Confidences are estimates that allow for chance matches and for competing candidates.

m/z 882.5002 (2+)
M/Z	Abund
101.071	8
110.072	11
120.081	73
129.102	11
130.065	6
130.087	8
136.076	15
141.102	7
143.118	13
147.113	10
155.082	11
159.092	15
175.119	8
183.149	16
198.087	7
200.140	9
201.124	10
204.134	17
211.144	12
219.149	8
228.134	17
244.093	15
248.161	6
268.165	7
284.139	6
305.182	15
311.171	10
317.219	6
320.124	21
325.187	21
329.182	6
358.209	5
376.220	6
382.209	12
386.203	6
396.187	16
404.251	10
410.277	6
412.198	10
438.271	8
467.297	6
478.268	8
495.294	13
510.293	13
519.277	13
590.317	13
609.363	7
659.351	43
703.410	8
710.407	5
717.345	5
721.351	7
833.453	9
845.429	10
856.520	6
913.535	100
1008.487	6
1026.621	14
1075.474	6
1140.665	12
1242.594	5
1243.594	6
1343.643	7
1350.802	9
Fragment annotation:
- y1 +K, 147.113
- y2 +T, 248.161
- y4 +D(cam)V, 519.277
- y5 +A, 590.317
- y8 +PLL, 913.535
- y9 +I, 1026.621
- y10 +N, 1140.665
- y12 +PL, 1350.802
- b3 +EGG, 244.093
- y1-H2O, 129.102
- y1-NH3, 130.087
- b5-H2O, 396.187
- b8-NH3, 721.351
- b9-H2O, 833.453
- int. GGL, 228.134
- int. LGP, 268.165
- int. PLN, 325.187
- int. GPLN, 382.209
- int. PLNI, 438.271
Rank 1: EGGLGPLNIPLLAD(cam)VTK
Certainty: very weak
Alternative assignments: EGGLGPLNIPLLADVTK(cam) [very weak]
Positional isomers that this scan does not fully resolve.
Precursor neutral mass: 1762.986 Da

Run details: The study's record names Homo sapiens and Mus musculus. Conditions of this sample: strain: 4T1 (breast cancer cell line); material: exosomes from cell culture supernatant; extract: sequential ultracentrifugation, tryptic digest. Peptides were generated by digestion with trypsin. How were the ions fragmented? By HCD.